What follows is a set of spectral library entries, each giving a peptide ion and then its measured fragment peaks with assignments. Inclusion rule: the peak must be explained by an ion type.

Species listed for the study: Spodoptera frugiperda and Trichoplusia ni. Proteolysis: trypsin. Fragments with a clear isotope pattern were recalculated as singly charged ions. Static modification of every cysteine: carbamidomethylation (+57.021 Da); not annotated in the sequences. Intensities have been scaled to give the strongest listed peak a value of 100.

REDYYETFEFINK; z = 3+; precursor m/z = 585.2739
120.081|51 [F immonium];
129.102|21 [y1-H2O];
136.076|83 [Y immonium];
261.158|53 [y2];
374.246|17 [y3];
401.178|44 [b3];
564.240|65 [b4];
650.351|48 [y5];
727.308|100 [b5];
856.349|46 [b6];
898.467|18 [y7]
Match probability: 99%